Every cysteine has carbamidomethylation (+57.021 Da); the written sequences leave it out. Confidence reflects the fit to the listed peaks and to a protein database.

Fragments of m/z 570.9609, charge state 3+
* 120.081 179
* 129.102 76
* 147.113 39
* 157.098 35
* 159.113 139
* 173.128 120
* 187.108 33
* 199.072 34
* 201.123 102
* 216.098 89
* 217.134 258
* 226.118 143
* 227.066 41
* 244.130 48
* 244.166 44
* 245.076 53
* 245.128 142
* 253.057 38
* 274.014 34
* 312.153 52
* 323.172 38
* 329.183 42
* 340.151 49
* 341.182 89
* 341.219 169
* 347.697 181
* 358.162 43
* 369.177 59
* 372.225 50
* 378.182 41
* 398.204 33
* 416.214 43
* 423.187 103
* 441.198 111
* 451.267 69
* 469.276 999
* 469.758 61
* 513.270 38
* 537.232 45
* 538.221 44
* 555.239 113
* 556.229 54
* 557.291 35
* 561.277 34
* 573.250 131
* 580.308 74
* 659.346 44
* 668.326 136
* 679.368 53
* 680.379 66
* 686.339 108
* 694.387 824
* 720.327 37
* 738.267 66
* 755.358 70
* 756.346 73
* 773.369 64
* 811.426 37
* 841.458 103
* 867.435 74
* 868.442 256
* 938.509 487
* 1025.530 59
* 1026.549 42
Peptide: EDLTNISPFPQPPQK 99%
Mods: none
Elemental formula: C77H119N19O25
Calculated mass: 1709.8625 Da
Explained intensity: 75%
Cleavages seen: 10 of 14
From protein: Forkhead box protein R2 (FOXR2, Q6PJQ5)
Location: 102-116
Precursor neutral mass: 1709.861 Da
Order not shown by the fragments: E1-D2, T4-N5, P10-Q11, P13-Q14
Fragment assignments: 120.081 is imm F, 129.102 is y1-H2O, 147.113 is y1, 173.128 is IS-CO internal, 201.123 is IS internal, 216.098 is TN internal, 217.134 is PF-CO internal, 226.118 is PQ internal, 227.066 is b2-H2O, 245.076 is b2, 245.128 is PF internal, 323.172 is PQP internal, 329.183 is LTN internal, 340.151 is b3-H2O, 347.697 is y6^2+, 358.162 is b3, 372.225 is y3, 416.214 is TNIS internal, 441.198 is b4-H2O, 451.267 is y4-H2O, 469.276 is y4, 469.758 is y8^2+, 513.270 is y9^2+, 555.239 is b5-H2O, 556.229 is b5-NH3, 573.250 is b5, 580.308 is y5-NH3, 668.326 is b6-H2O, 686.339 is b6, 694.387 is y6, 755.358 is b7-H2O, 756.346 is b7-NH3, 773.369 is b7, 841.458 is y7, 938.509 is y8, 1025.530 is y9

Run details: The sample is from Homo sapiens. Protein digestion was performed with trypsin. The fragments were produced by HCD.